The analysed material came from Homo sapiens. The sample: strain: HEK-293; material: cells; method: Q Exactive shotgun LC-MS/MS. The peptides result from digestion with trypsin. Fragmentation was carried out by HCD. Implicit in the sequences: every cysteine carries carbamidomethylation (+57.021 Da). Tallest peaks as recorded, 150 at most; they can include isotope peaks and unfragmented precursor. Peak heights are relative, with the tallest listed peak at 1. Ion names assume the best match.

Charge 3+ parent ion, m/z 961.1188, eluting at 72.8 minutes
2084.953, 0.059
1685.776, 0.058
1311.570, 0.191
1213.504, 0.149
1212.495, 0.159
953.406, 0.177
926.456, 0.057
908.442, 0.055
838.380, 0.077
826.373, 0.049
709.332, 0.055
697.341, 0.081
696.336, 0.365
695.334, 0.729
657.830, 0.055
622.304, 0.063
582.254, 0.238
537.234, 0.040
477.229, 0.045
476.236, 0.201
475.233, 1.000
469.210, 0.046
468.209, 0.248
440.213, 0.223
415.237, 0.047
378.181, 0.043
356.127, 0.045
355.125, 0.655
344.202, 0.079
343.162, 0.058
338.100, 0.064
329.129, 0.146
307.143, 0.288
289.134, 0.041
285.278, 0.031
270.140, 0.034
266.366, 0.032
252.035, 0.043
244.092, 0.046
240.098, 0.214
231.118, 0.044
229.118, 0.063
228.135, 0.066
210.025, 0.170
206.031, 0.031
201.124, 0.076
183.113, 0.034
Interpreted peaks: 475.233 [y(4)], 695.334 [b(6)], 355.125 [b(3)], 696.336 [b(6)+i], 307.143 [y(2)], 468.209 [b(4)], 582.254 [b(5)], 440.213 [a(4)], 240.098 [b(2)], 476.236 [y(4)+i], 1311.570 [y(11)], 953.406 [y(8)], 1212.495 [y(10)], 1213.504 [y(10)+i], 329.129 [PAC internal], 697.341 [b(6)+2i], 344.202 [IMV internal], 838.380 [y(7)], 201.124 [TV internal], 228.135 [LN internal], 338.100 [b(3)-NH3], 622.304 [y(5)], 229.118 [DL internal], 343.162 [DLN internal], 709.332 [y(6)], 826.373 [b(7)], 415.237 [MVLA internal], 244.092 [QD internal], 469.210 [b(4)+i], 356.127 [b(3)+i], 231.118 [MV internal], 378.181 [y(3)], 289.134 [y(2)-H2O], 183.113 [TV-H2O internal]
Peptide candidates:
- [Gln->pyro-Glu]-QQDLNIMVLASSSTVVMQDESFPACK (confident, 99%)
Modifications: cyclisation to pyroglutamate on the N-terminus; Elemental formula: C122H197N31O43S3; Mass error: +0.1 ppm; Intensity explained: 90%; Bond coverage: 15 of 25; Protein match: Microtubule-associated protein 1B (MAP1B, P46821); Measured neutral mass: 2880.335 Da; Order taken from the database: Q1-Q2, V8-V15, M17-Q18, C25-K26